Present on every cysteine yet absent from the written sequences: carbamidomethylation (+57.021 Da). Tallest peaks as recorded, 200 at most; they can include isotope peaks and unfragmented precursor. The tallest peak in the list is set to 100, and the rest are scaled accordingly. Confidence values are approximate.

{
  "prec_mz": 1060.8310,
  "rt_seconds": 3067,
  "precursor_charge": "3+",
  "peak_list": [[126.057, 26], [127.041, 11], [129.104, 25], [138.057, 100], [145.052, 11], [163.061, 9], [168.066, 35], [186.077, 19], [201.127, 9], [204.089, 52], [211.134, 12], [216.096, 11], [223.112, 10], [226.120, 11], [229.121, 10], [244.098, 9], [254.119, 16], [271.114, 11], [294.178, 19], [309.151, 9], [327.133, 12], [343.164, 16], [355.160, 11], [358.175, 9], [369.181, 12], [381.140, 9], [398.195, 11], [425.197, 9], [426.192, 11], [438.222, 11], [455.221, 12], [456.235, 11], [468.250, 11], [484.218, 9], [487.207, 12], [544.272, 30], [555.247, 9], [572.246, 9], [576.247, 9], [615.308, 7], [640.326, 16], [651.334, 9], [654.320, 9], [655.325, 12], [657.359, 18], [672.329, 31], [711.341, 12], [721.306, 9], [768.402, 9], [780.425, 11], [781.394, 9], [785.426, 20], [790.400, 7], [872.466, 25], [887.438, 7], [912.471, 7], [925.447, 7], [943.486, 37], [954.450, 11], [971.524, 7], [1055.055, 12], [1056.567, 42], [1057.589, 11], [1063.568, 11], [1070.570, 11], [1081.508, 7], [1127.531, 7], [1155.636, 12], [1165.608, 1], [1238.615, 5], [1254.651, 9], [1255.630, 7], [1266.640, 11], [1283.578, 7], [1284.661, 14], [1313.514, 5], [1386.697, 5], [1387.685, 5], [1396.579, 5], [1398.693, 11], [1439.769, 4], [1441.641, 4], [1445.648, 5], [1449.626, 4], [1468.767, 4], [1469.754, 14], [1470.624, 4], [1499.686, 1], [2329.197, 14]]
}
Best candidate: LKN[Glycan:HexNAc2Hex4]ETAANEVLASIQSYFK
Assignment confidence: good
Modified residues: an N-glycan of composition HexNAc2Hex4 on N3
Theoretical neutral mass: 3179.4756 Da
Share of listed intensity explained: 50%
Backbone bonds with an ion: 10 of 18
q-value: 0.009
Protein: Ectonucleoside triphosphate diphosphohydrolase 3 (ENTPD3, G1SZ11)
Protein's organism: Oryctolagus cuniculus
Assignments: HexNAc fragment at 138.057 | HexNAc at 204.089 | y9 at 1056.567 | y8 at 943.486 | HexNAc-2H2O at 168.066 | y5 at 672.329 | y4 at 544.272 | y7 at 872.466 | y6 at 785.426 | HexNAc-H2O at 186.077 | y2 at 294.178 | b6 at 657.359 | b6-NH3 at 640.326 | y11 at 1284.661 | Y1 at 2329.197 | y13 at 1469.754 | y10 at 1155.636 | Y0^2+ at 1063.568 | b9-NH3 at 954.450 | internal QS at 216.096 | b4-NH3 at 468.250 | Y2^2+ at 1266.640 | y5-H2O at 654.320 | y6-NH3 at 768.402 | b12 at 1254.651

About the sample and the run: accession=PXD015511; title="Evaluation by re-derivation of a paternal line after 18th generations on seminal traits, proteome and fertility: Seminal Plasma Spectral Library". This one is from Oryctolagus cuniculus. Sample conditions: strain: paternal line R; material: seminal plasma; extract: 1D SDS-PAGE gel slices, in-gel trypsin digest. The proteins had been digested by trypsin. Tandem mass spectra were obtained on TripleTOF 5600.